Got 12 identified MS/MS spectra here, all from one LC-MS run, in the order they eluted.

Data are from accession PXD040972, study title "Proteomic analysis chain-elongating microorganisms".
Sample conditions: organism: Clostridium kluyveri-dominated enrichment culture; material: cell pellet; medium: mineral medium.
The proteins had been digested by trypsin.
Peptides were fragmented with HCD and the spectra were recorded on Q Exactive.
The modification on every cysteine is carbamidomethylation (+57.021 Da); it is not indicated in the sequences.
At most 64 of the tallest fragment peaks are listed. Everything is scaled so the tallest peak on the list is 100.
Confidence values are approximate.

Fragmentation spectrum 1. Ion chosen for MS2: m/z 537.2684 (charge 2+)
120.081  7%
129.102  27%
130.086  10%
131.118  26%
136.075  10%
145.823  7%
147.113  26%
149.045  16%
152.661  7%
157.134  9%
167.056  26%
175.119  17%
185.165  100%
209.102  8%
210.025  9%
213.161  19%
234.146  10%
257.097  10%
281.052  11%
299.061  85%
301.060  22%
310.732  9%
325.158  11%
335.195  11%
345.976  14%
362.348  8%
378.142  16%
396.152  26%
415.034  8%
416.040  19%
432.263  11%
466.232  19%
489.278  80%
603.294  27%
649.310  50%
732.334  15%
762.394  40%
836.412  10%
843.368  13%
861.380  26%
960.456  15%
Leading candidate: LVEEHMTSK (prob. 0.99)
Modifications: none
Molecular formula: C45H76N12O16S
Bonds covered: 8 of 8
Precursor neutral mass: 1072.522 Da
Order taken from the database: none
Assigned peaks:
- 185.165: a2
- 129.102: y1-H2O
- 603.294: y5
- 147.113: y1
- 396.152: int. EEH
- 861.380: y7
- 213.161: b2
- 466.232: y4
- 378.142: int. EEH-H2O
- 960.456: y8
- 732.334: y6
- 843.368: y7-H2O
- 335.195: y3
- 130.086: y1-NH3
- 234.146: y2

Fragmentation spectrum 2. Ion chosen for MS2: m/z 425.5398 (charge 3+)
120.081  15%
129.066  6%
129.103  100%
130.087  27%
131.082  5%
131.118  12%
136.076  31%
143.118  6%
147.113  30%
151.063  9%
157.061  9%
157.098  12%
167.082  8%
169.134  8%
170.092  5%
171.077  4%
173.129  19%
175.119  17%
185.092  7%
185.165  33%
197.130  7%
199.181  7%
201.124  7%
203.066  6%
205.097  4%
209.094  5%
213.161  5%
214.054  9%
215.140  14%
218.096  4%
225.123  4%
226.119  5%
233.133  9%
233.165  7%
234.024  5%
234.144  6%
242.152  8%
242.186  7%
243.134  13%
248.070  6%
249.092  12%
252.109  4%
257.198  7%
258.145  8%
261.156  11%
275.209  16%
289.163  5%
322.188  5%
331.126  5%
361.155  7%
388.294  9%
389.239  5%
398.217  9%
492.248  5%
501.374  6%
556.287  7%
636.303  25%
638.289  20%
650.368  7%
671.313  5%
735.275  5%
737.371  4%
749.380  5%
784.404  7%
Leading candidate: TM(ox)LELDGTHNK (prob. 0.99)
Modifications: oxidation on M2
Molecular formula: C52H87N15O20S
Bonds covered: 7 of 10
Precursor neutral mass: 1273.598 Da
Order taken from the database: T1-M2, L3-E4, G7-T8
Assigned peaks:
- 129.103: y1-H2O
- 147.113: y1
- 130.087: y1-NH3
- 249.092: b2
- 261.156: y2
- 398.217: y3
- 556.287: y5
- 784.404: y7
- 185.092: b2-CH4SO
- 671.313: y6
- 131.082: y2++

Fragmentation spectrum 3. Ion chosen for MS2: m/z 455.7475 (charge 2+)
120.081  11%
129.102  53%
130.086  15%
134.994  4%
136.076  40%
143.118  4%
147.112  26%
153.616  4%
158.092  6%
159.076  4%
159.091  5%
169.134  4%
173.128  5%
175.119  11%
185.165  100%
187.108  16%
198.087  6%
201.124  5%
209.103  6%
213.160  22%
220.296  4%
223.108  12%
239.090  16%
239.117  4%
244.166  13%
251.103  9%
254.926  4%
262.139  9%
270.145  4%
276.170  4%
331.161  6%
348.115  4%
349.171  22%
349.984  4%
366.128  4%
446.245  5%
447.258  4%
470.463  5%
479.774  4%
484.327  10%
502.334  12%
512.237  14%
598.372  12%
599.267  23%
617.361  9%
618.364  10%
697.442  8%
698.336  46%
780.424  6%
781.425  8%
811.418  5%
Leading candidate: VIVSYSDK (prob. 0.99)
Modifications: none
Molecular formula: C41H67N9O14
Bonds covered: 7 of 7
Precursor neutral mass: 909.480 Da
Order taken from the database: none
Assigned peaks:
- 185.165: a2
- 129.102: y1-H2O
- 698.336: y6
- 136.076: immonium Y
- 147.112: y1
- 599.267: y5
- 213.160: b2
- 349.171: y3
- 187.108: int. VS
- 130.086: y1-NH3
- 512.237: y4
- 223.108: int. SY-CO
- 251.103: int. SY
- 262.139: y2
- 331.161: y3-H2O
- 811.418: y7
- 366.128: int. YSD

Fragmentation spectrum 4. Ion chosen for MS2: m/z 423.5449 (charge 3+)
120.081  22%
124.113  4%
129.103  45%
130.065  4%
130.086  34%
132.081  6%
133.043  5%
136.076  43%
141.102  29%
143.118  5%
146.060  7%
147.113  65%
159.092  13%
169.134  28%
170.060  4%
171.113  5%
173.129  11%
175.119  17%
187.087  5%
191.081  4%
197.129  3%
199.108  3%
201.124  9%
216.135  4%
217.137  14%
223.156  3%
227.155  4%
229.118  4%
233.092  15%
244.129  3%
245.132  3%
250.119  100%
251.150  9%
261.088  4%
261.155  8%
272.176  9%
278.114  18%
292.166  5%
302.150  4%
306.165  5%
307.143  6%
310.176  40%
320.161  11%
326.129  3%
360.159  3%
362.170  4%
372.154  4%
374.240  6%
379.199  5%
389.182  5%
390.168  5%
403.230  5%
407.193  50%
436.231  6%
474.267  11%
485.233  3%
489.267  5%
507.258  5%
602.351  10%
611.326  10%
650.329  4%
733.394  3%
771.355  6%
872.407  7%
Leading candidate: IWPTCHALDR (prob. 0.90)
Modifications: only the fixed ones
Molecular formula: C56H85N17O15S
Bonds covered: 7 of 9
Precursor neutral mass: 1267.613 Da
Order taken from the database: I1-W2, L8-D9
Assigned peaks:
- 175.119: y1
- 159.092: immonium W
- 474.267: y4
- 611.326: y5
- 272.176: a2
- 872.407: y7
- 771.355: y6
- 133.043: immonium C(cam)
- 389.182: b6-H2O++
- 403.230: y3
- 306.165: y5++
- 485.233: y8++

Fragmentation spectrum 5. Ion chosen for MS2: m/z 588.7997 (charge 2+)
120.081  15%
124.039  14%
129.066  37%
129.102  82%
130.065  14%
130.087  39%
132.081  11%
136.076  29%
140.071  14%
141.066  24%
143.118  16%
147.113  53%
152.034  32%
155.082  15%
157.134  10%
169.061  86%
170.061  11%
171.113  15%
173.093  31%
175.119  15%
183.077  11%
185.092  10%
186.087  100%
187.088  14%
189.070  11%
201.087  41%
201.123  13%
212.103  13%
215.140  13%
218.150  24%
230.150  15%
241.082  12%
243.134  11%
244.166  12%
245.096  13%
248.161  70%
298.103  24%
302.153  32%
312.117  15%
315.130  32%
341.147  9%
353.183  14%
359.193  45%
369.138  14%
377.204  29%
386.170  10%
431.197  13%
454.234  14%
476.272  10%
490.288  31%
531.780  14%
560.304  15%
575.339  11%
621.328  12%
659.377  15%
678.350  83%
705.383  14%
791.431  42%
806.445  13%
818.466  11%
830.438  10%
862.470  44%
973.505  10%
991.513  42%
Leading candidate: GQEALGMIETK (prob. 0.99)
Modifications: none
Molecular formula: C49H85N13O18S
Bonds covered: 9 of 10
Precursor neutral mass: 1175.585 Da
Order taken from the database: G1-Q2
Assigned peaks:
- 186.087: b2
- 169.061: b2-NH3
- 678.350: y6
- 129.102: y1-H2O
- 248.161: y2
- 147.113: y1
- 359.193: y3-H2O
- 862.470: y8
- 991.513: y9
- 791.431: y7
- 201.087: int. EA
- 130.087: y1-NH3
- 315.130: b3
- 302.153: int. LGM
- 173.093: int. EA-CO
- 490.288: y4
- 377.204: y3
- 298.103: b3-NH3
- 143.118: int. LG-CO
- 171.113: int. LG
- 230.150: y2-H2O
- 369.138: b4-NH3
- 187.088: b2 iso1
- 431.197: int. GMIE
- 215.140: int. IE-CO
- 621.328: y5
- 243.134: int. IE
- 183.077: int. EA-H2O
- 189.070: int. GM
- 973.505: y9-H2O
- 386.170: b4

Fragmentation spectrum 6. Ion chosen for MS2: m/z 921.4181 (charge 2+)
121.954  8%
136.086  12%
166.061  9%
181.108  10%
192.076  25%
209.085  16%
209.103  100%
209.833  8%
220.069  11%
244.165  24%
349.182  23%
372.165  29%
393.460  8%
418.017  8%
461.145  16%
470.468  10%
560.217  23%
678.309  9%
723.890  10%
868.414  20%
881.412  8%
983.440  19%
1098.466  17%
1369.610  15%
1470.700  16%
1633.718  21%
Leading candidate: AHYTGTLDDGTVFDSSR (prob. 0.90)
Modifications: none
Molecular formula: C78H116N22O30
Bonds covered: 7 of 16
Precursor neutral mass: 1840.822 Da
Order taken from the database: A1-H2, G5-L7, G10-D14, S15-R17
Assigned peaks:
- 209.103: b2
- 372.165: b3
- 349.182: y3
- 1633.718: y15
- 868.414: y8
- 983.440: y9
- 1098.466: y10
- 1369.610: y13
- 181.108: a2

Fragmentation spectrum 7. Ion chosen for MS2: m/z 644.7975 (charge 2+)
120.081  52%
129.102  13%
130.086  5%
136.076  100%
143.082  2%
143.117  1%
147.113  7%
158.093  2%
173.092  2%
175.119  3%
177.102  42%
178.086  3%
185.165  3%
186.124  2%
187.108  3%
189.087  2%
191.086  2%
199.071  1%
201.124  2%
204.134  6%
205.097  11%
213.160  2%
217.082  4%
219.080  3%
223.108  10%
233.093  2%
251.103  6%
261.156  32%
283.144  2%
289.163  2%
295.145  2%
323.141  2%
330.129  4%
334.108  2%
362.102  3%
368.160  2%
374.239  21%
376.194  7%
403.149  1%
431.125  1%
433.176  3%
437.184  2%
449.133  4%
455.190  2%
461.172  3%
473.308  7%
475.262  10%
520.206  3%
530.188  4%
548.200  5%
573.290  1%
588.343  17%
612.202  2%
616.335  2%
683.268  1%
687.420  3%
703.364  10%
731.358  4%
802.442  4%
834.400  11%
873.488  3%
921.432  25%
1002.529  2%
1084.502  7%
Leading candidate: GFYSMDDVIGGK (prob. 0.99)
Modifications: none
Molecular formula: C57H85N13O19S
Bonds covered: 9 of 11
Precursor neutral mass: 1287.580 Da
Order taken from the database: G1-F2
Assigned peaks:
- 136.076: immonium Y
- 120.081: immonium F
- 177.102: a2
- 261.156: y3
- 921.432: y9
- 374.239: y4
- 129.102: y1-H2O
- 834.400: y8
- 205.097: b2
- 703.364: y7
- 223.108: int. YS-CO
- 147.113: y1
- 473.308: y5
- 1084.502: y10
- 204.134: y2
- 251.103: int. YS
- 130.086: y1-NH3
- 330.129: int. DDV
- 449.133: int. SMDD
- 362.102: int. MDD
- 187.108: y2-NH3
- 185.165: int. VI-CO
- 219.080: int. SM
- 461.172: int. MDDV
- 368.160: b3
- 233.093: int. YS-H2O
- 191.086: int. SM-CO
- 213.160: int. VI
- 186.124: y2-H2O
- 437.184: b4-H2O
- 334.108: int. SMD
- 455.190: b4

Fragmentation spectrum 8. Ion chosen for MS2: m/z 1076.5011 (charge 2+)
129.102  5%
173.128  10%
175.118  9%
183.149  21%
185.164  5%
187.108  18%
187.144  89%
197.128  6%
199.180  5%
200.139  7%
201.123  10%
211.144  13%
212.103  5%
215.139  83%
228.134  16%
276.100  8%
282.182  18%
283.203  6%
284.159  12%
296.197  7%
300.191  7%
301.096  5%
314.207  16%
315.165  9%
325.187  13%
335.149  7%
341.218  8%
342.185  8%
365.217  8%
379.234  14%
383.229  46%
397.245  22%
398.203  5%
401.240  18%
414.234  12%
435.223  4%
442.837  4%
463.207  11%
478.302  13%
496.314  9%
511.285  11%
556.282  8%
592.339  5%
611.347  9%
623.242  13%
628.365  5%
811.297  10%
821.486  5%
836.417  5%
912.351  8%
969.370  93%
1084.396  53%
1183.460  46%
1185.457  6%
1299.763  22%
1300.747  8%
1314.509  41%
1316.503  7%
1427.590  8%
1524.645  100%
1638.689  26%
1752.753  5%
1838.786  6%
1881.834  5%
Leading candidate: TIVSLNPIMVDGTGMCGACR (prob. 0.99)
Modifications: only the fixed ones
Molecular formula: C87H150N26O29S4
Bonds covered: 16 of 19
Precursor neutral mass: 2150.988 Da
Order taken from the database: T1-I2, G14-M15, G17-A18
Assigned peaks:
- 1524.645: y14
- 969.370: y9
- 187.144: a2
- 215.139: b2
- 1084.396: y10
- 383.229: b4-H2O
- 1183.460: y11
- 1314.509: y12
- 1638.689: y15
- 183.149: int. PI-CO
- 282.182: int. IVS-H2O
- 187.108: int. VS
- 401.240: b4
- 228.134: int. LN
- 314.207: b3
- 211.144: int. PI
- 623.242: y5
- 325.187: int. LNP
- 414.234: int. VSLN
- 463.207: y4
- 811.297: y7
- 173.128: int. SL-CO
- 201.123: int. SL
- 611.347: b6-NH3
- 496.314: b5-H2O
- 315.165: int. SLN
- 175.118: y1
- 342.185: int. PIM
- 1427.590: y13
- 912.351: y8
- 556.282: int. PIMVD
- 200.139: int. LN-CO
- 300.191: int. IVS
- 335.149: y2
- 296.197: b3-H2O
- 1838.786: y17
- 197.128: b2-H2O
- 628.365: b6
- 212.103: int. NP
- 821.486: b8-NH3

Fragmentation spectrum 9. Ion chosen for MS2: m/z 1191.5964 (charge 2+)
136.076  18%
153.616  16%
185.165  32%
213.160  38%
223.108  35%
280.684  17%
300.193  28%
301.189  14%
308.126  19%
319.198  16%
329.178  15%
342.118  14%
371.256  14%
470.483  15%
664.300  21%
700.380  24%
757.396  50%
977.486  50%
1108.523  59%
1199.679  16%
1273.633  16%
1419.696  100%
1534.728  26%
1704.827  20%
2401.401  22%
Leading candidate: IVSYGSAGLDPTIMGYGPFHATK (prob. 0.90)
Modifications: none
Molecular formula: C109H164N26O32S
Bonds covered: 10 of 22
Precursor neutral mass: 2381.178 Da
Order taken from the database: I1-V2, Y4-A7, G8-L9, P11-I13, G15-Y16, P18-H20, A21-K23
Assigned peaks:
- 1419.696: y13
- 1108.523: y10
- 977.486: y9
- 757.396: y7
- 213.160: b2
- 185.165: a2
- 300.193: b3
- 1534.728: y14
- 700.380: y6
- 1704.827: y16
- 308.126: int. SYG
- 136.076: immonium Y
- 319.198: y3
- 301.189: y3-H2O

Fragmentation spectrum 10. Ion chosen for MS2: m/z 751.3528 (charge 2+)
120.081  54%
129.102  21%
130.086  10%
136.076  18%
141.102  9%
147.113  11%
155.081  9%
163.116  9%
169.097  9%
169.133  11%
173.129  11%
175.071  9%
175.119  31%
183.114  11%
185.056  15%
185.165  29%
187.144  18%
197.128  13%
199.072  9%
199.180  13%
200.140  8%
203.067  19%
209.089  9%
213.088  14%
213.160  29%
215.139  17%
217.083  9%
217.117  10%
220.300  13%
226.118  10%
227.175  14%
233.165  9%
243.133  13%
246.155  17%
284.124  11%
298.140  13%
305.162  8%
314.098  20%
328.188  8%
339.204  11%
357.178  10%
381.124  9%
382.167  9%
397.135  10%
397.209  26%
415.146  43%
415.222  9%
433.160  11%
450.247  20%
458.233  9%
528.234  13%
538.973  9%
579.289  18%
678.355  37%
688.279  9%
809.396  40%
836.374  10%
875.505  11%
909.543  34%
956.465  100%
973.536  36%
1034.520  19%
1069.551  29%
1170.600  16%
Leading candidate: DSETLFMVEQFR (prob. 0.99)
Modifications: none
Molecular formula: C66H100N16O22S
Bonds covered: 9 of 11
Precursor neutral mass: 1500.691 Da
Order taken from the database: D1-S2, Q10-F11
Assigned peaks:
- 956.465: y7
- 120.081: immonium F
- 415.146: b4-H2O
- 809.396: y6
- 678.355: y5
- 175.119: y1
- 1069.551: y8
- 314.098: b3-H2O
- 450.247: y3
- 203.067: b2
- 187.144: int. TL-CO
- 579.289: y4
- 215.139: int. TL
- 1170.600: y9
- 185.056: b2-H2O
- 528.234: b5-H2O
- 197.128: int. TL-H2O
- 433.160: b4
- 357.178: int. VEQ
- 175.071: a2
- 217.083: int. SE
- 199.072: int. SE-H2O
- 305.162: y2-NH3

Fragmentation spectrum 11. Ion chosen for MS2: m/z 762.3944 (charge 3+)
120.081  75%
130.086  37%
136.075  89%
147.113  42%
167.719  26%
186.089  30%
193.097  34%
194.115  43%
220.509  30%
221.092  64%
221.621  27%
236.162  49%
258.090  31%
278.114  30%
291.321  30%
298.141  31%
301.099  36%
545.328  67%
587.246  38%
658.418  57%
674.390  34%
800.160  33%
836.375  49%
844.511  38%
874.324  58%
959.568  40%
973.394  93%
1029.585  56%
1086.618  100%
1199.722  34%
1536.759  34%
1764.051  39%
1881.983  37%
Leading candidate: SPCEIGDDVLIGANSVILEGVK (prob. 0.90)
Modifications: only the fixed ones
Molecular formula: C98H165N25O35S
Bonds covered: 9 of 21
Precursor neutral mass: 2284.161 Da
Order taken from the database: S1-I5, G6-D8, A13-N14, S15-V16, L18-V21
Assigned peaks:
- 1086.618: y11
- 973.394: b9
- 545.328: y5
- 874.324: b8
- 658.418: y6
- 1029.585: y10
- 147.113: y1
- 587.246: b5
- 844.511: y8
- 130.086: y1-NH3
- 258.090: int. PC
- 186.089: int. AN

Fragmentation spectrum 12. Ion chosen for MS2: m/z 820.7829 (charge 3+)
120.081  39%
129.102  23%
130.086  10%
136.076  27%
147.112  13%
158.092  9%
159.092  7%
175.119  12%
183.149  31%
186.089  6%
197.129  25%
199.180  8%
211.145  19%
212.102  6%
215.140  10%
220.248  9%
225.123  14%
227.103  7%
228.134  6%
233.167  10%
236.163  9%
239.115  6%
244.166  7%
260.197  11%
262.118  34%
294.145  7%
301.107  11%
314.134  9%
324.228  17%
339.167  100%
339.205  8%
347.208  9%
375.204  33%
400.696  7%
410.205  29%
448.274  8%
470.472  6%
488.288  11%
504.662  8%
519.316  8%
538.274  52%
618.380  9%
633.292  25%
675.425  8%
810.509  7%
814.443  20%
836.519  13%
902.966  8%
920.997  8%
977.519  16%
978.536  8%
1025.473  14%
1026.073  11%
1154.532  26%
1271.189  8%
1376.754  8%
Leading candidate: (pyro)-QLNAPILLTHGQTLETEVASTIK (prob. 0.99)
Modifications: cyclisation to pyroglutamate on the N-terminus
Molecular formula: C109H182N28O36
Bonds covered: 11 of 22
Precursor neutral mass: 2459.327 Da
Order taken from the database: Q1-L2, P5-I6, L7-H10, G11-L14, E15-E17, S20-T21
Assigned peaks:
- 339.167: b3
- 410.205: b4
- 197.129: a2
- 129.102: y1-H2O
- 324.228: int. PIL
- 977.519: y9
- 225.123: b2
- 147.112: y1
- 1026.073: y19++
- 260.197: y2
- 130.086: y1-NH3
- 618.380: y6
- 519.316: y5
- 920.997: y17++
- 1376.754: y13
- 448.274: y4